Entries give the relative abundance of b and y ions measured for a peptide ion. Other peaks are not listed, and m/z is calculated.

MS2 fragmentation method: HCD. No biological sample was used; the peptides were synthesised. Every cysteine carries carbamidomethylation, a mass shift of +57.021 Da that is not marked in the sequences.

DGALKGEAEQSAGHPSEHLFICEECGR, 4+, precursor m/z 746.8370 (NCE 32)
810.29 | 1000 [y6]
923.37 | 607 [y7]
1070.44 | 576 [y8]
244.09 | 524 [b3]
175.12 | 463 [y1]
832.88 | 433 [b17 2+]
901.41 | 328 [b18 2+]
650.26 | 298 [y5]
521.21 | 277 [y4]
601.27 | 271 [b18 3+]
392.17 | 263 [y3]
817.36 | 261 [y13 2+]
871.42 | 235 [b9]
742.37 | 191 [b8]
1183.52 | 172 [y9]
676.32 | 145 [b14 2+]
671.34 | 144 [b7]
592.27 | 139 [y9 2+]
232.14 | 128 [y2]
357.18 | 123 [b4]
768.36 | 88 [b16 2+]
485.27 | 69 [b5]
542.29 | 61 [b6]
173.06 | 52 [b2]
436.21 | 50 [b9 2+]

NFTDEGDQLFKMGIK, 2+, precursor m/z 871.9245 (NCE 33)
262.12 | 1000 [b2]
147.11 | 688 [y1]
723.42 | 686 [y6]
576.35 | 675 [y5]
448.26 | 666 [y4]
1136.61 | 638 [y10]
1481.73 | 564 [y13]
317.22 | 536 [y3]
1380.68 | 481 [y12]
1265.66 | 399 [y11]
741.37 | 379 [y13 2+]
964.56 | 351 [y8]
836.51 | 323 [y7]
363.17 | 314 [b3]
633.33 | 235 [y11 2+]
1079.59 | 169 [y9]
568.81 | 169 [y10 2+]
260.20 | 146 [y2]
690.85 | 145 [y12 2+]

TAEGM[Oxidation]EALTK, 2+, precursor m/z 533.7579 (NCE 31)
173.09 | 1000 [b2]
894.42 | 940 [y8]
765.38 | 629 [y7]
147.11 | 384 [y1]
248.16 | 247 [y2]
708.36 | 209 [y6]
361.24 | 140 [y3]
383.19 | 129 [y7 2+]
302.13 | 127 [b3]

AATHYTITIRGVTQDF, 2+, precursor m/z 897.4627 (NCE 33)
1250.67 | 1000 [y11]
1413.74 | 874 [y12]
1036.54 | 484 [y9]
381.19 | 454 [b4]
1149.63 | 366 [y10]
544.25 | 314 [b5]
775.90 | 143 [y13 2+]
814.92 | 136 [b15 2+]
645.30 | 130 [b6]
166.09 | 103 [y1]
822.41 | 97 [y7]
935.49 | 97 [y8]
758.38 | 74 [b7]
1550.80 | 59 [y13]
281.11 | 54 [y2]
143.08 | 51 [b2]

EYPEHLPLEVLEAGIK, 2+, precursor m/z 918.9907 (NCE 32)
1068.63 | 1000 [y10]
769.35 | 209 [b6]
388.26 | 193 [y4]
1181.71 | 191 [y11]
772.94 | 187 [y14 2+]
656.27 | 130 [b5]
517.30 | 96 [y5]
147.11 | 96 [y1]
317.22 | 87 [y3]
630.38 | 81 [y6]
293.11 | 73 [b2]
659.89 | 72 [y12 2+]
729.45 | 60 [y7]
1318.77 | 57 [y12]
858.49 | 42 [y8]
260.20 | 40 [y2]
604.30 | 39 [b10 2+]
390.17 | 32 [b3]
1108.53 | 30 [b9]
1447.82 | 29 [y13]
1207.60 | 28 [b10]
1544.87 | 25 [y14]
854.47 | 24 [y15 2+]
971.58 | 20 [y9]
519.21 | 18 [b4]
1577.78 | 13 [b14]
979.49 | 11 [b8]
554.77 | 10 [b9 2+]
534.82 | 10 [y10 2+]
1520.76 | 6 [b13]
591.36 | 5 [y11 2+]
725.37 | 5 [b12 2+]

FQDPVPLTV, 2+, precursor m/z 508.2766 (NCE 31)
219.13 | 1000 [y2]
587.28 | 707 [b5]
118.09 | 584 [y1]
391.16 | 388 [b3]
276.13 | 305 [b2]
429.27 | 241 [y4]
488.21 | 236 [b4]
684.34 | 122 [b6]

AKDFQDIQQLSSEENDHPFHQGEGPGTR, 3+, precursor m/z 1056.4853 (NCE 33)
1182.57 | 1000 [y11]
487.26 | 453 [y5]
673.33 | 359 [y7]
801.38 | 353 [y8]
1319.62 | 348 [y12]
315.17 | 346 [b3]
938.44 | 342 [y9]
990.93 | 327 [y18 2+]
1047.47 | 317 [y19 2+]
660.32 | 313 [y12 2+]
591.79 | 289 [y11 2+]
705.32 | 285 [b6]
1175.53 | 252 [y21 2+]
1232.07 | 246 [y22 2+]
200.14 | 235 [b2]
1111.50 | 227 [y20 2+]
175.12 | 211 [y1]
1289.58 | 186 [y23 2+]
818.40 | 183 [b7]
1085.51 | 166 [y10]
469.73 | 139 [y9 2+]
590.29 | 123 [b5]
947.41 | 123 [y17 2+]
430.24 | 105 [y4]
462.23 | 88 [b4]
1187.61 | 82 [b10]
839.37 | 72 [y15 2+]
903.89 | 64 [y16 2+]
616.30 | 59 [y6]

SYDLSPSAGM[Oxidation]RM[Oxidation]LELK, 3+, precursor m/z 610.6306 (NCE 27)
790.39 | 1000 [y14 2+]
676.34 | 463 [y12 2+]
632.82 | 426 [y11 2+]
732.88 | 325 [y13 2+]
366.13 | 304 [b3]
251.10 | 203 [b2]
260.20 | 56 [y2]
566.25 | 26 [b5]
479.21 | 24 [b4]
147.11 | 23 [y1]
871.93 | 14 [y15 2+]
584.30 | 12 [y10 2+]
389.24 | 6 [y3]
1264.64 | 6 [y11]
540.78 | 5 [y9 2+]
1009.52 | 5 [y8]
505.26 | 3 [y8 2+]
805.46 | 3 [y6]
502.32 | 3 [y4]
1080.55 | 3 [y9]
649.36 | 2 [y5]
1167.59 | 2 [y10]
821.37 | 2 [b8]

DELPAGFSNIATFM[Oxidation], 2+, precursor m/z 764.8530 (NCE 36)
166.05 | 1000 [y1]
245.08 | 955 [b2]
313.12 | 568 [y2]
414.17 | 147 [y3]
358.16 | 110 [b3]
485.21 | 107 [y4]
730.34 | 53 [b7]
1171.55 | 50 [y11]
598.29 | 47 [y5]
583.27 | 32 [b6]
799.37 | 31 [y7]
455.21 | 25 [b4]

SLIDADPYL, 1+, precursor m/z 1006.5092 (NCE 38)
201.12 | 1000 [b2]
295.17 | 621 [y2]
392.22 | 395 [y3]
429.23 | 94 [b4]
314.21 | 82 [b3]
507.24 | 27 [y4]
500.27 | 22 [b5]
132.10 | 16 [y1]
615.30 | 12 [b6]